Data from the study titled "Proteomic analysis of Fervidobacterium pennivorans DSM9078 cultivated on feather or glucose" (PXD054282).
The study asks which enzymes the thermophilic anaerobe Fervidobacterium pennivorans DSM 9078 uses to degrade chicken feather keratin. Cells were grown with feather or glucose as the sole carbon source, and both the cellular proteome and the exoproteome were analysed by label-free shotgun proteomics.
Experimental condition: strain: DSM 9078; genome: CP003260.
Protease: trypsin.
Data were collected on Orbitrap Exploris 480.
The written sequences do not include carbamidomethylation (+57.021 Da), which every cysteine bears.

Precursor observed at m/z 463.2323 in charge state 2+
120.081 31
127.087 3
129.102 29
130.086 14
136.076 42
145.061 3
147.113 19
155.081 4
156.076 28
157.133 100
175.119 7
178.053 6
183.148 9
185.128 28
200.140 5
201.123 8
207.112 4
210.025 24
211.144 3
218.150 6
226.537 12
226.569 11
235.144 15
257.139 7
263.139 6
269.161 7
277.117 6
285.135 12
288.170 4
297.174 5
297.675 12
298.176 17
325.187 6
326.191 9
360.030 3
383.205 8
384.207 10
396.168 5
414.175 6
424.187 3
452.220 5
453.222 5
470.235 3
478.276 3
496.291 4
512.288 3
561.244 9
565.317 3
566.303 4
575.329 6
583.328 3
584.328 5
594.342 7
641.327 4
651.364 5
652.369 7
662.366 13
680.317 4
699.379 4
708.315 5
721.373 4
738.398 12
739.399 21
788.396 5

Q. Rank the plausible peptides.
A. HFEFFAK
Certainty: very high

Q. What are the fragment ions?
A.
120.081 F immonium
129.102 y1-H2O+
147.113 y1+
130.086 y1-NH3+
285.135 b2+
561.244 b4+
201.123 y2-NH3+
257.139 a2+
218.150 y2+
414.175 b3+
200.140 y2-H2O+
396.168 b3-H2O+
788.396 y6+
708.315 b5+
680.317 a5+
641.327 y5+
512.288 y4+

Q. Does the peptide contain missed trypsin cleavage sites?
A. Zero missed sites.

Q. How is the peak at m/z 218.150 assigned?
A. For m/z 218.150, the assignment is y2+: the last 2 residues (AK), charge 1+.

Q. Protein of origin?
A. Purine nucleoside phosphorylase (Ferpe_0535, H9UAY0), residues 65 to 71.